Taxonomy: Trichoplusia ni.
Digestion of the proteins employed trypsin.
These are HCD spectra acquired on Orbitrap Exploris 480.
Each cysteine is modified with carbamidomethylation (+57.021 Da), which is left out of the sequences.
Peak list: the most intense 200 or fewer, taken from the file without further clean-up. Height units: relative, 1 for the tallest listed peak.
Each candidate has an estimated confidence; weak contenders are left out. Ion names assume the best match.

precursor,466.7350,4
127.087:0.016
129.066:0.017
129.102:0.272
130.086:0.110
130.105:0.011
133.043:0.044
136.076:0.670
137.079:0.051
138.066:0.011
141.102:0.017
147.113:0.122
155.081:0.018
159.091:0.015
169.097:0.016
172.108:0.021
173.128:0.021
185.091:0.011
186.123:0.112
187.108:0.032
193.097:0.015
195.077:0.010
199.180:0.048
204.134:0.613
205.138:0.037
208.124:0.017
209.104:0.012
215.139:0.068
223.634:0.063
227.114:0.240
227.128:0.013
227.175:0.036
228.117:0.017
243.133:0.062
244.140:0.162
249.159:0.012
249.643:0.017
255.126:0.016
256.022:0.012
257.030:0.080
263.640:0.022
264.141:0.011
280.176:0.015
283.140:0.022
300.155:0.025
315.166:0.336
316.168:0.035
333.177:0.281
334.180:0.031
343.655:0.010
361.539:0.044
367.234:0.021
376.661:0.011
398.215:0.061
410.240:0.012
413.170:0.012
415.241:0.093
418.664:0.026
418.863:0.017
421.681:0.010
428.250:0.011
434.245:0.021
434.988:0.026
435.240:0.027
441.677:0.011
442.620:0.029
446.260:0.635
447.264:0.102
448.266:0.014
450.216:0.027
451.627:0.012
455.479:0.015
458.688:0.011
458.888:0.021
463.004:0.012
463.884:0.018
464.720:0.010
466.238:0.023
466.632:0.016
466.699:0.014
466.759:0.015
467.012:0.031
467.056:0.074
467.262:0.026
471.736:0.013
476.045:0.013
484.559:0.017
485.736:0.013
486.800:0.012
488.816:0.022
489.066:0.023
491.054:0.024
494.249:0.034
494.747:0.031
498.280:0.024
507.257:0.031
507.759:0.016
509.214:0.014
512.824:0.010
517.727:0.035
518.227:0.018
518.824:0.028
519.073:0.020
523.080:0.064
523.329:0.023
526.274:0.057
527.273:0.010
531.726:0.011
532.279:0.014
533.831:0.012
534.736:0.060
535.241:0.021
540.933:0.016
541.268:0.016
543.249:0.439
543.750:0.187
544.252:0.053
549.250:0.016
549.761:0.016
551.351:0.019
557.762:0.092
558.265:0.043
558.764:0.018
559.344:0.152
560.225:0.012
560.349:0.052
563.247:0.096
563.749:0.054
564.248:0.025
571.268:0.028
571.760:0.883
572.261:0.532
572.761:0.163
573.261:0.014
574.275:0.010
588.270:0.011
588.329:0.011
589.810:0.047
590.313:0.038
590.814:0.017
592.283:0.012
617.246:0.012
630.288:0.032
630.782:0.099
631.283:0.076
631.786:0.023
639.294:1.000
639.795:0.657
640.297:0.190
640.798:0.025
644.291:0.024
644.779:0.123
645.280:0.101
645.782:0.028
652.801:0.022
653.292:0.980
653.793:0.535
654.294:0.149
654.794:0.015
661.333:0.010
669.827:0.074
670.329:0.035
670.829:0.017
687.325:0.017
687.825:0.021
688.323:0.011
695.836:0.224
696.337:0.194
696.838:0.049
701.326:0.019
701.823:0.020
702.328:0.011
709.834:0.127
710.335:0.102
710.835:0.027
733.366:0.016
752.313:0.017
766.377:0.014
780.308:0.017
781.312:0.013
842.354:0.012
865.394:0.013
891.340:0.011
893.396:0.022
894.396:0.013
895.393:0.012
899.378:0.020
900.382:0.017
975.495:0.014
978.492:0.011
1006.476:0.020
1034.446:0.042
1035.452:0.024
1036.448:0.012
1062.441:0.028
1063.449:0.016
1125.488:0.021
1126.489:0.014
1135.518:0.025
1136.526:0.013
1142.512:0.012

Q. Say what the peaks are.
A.
mz,ion
147.113,y_1
204.134,y_2
333.177,y_3
446.260,y_4
223.634,y_4^2
559.344,y_5
280.176,y_5^2
589.810,y_11^2
669.827,y_12^2
540.933,y_15^3
244.140,b_2
398.215,b_4
526.274,b_5
263.640,b_5^2
343.655,b_6^2
450.216,b_8^2
485.736,b_9^2
543.249,b_10^2
1142.512,b_11
571.760,b_11^2
653.292,b_12^2
709.834,b_13^2
766.377,b_14^2
129.102,y_1-H2O
130.086,y_1-NH3
186.123,y_2-H2O
187.108,y_2-NH3
315.166,y_3-H2O
428.250,y_4-H2O
227.114,b_2-NH3
255.126,b_5-NH3^2
534.736,b_10-NH3^2
1125.488,b_11-NH3
563.247,b_11-NH3^2
644.291,b_12-H2O^2
644.779,b_12-NH3^2
701.326,b_13-NH3^2
498.280,a_5
127.087,int PG-CO
155.081,int PG
199.180,int IL-CO
215.139,int LE-CO
227.175,int IL
243.133,int LE
283.140,int PGQ
300.155,int LEG
133.043,C(cam) immonium
136.076,Y immonium
130.105,y_1-H2O isotope
137.079,Y immonium isotope
205.138,y_2 isotope
228.117,b_2-NH3 isotope
264.141,b_5^2 isotope
316.168,y_3-H2O isotope
334.180,y_3 isotope
447.264,y_4 isotope
448.266,y_4 2nd isotope
527.273,b_5 isotope
535.241,b_10-NH3^2 isotope
541.268,y_15^3 isotope
543.750,b_10^2 isotope
544.252,b_10^2 2nd isotope
560.349,y_5 isotope
563.749,b_11-NH3^2 isotope
564.248,b_11-NH3^2 2nd isotope
572.261,b_11^2 isotope
572.761,b_11^2 2nd isotope
573.261,b_11^2 3rd isotope
590.313,y_11^2 isotope
590.814,y_11^2 2nd isotope
645.280,b_12-NH3^2 isotope
645.782,b_12-NH3^2 2nd isotope
653.793,b_12^2 isotope
654.294,b_12^2 2nd isotope
654.794,b_12^2 3rd isotope
670.329,y_12^2 isotope
670.829,y_12^2 2nd isotope
701.823,b_13-NH3^2 isotope
702.328,b_13-NH3^2 2nd isotope
710.335,b_13^2 isotope
710.835,b_13^2 2nd isotope
1126.489,b_11-NH3 isotope

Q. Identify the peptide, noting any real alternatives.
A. {"SRPGQCGRADGYILEGK": 0.99}

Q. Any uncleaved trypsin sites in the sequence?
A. Yes; the enzyme missed 1, after R8.

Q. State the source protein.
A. 40S ribosomal protein S8 (LOC113492883, A0A7E5VDR6), residues 177 to 193 (not unique: other genes encoding it, 1).